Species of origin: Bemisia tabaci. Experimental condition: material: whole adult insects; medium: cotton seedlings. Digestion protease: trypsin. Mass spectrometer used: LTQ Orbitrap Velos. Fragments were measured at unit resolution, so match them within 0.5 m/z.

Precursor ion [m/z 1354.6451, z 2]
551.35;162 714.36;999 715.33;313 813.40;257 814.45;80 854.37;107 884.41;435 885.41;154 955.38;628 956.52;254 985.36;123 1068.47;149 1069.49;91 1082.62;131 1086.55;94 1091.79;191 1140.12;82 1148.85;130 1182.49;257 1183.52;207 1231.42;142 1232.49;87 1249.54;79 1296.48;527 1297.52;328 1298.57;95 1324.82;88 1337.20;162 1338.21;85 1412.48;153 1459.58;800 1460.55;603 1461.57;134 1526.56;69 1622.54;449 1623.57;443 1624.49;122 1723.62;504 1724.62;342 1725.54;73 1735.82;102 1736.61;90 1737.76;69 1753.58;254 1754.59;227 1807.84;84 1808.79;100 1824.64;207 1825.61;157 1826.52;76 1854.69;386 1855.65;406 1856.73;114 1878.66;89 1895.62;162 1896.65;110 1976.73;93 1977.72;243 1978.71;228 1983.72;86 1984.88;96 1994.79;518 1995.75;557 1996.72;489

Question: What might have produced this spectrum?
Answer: AVELNPTEMTYYNNIAAVYFEQK
Confidence: confident

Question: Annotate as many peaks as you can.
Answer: y4 at 551.35; y5 +Y at 714.36; y6 +V at 813.40; y7 +A at 884.41; y8 +A at 955.38; y9 +I at 1068.47; y10 +N at 1182.49; y11 +N at 1296.48; y12 +Y at 1459.58; y13 +Y at 1622.54; y14 +T at 1723.62; y15 +M at 1854.69; y16 +E at 1983.72; y19++ +NPT at 1148.85; b8 at 854.37; b9 +M at 985.36; b10 +T at 1086.55; b11 +Y at 1249.54; b12 +Y at 1412.48; b13 +N at 1526.56; b15 +NI at 1753.58; b16 +A at 1824.64; b17 +A at 1895.62; b18 +V at 1994.79; b11-H2O at 1231.42; b17-NH3 at 1878.66; b18-H2O at 1976.73; b18-NH3 at 1977.72; y5 13C at 715.33; y6 13C at 814.45; y7 13C at 885.41; y8 13C at 956.52; y10 13C at 1183.52; y11 13C at 1297.52; y12 13C at 1460.55; y13 13C at 1623.57; y14 13C at 1724.62; b15 13C at 1754.59; b16 13C at 1825.61; y15 13C at 1855.65; b17 13C at 1896.65; b18-NH3 13C at 1978.71; y16 13C at 1984.88; b18 13C at 1995.75

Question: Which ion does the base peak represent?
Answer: Peak m/z 714.36 -> y5: the last 5 residues (YFEQK), charge 1+.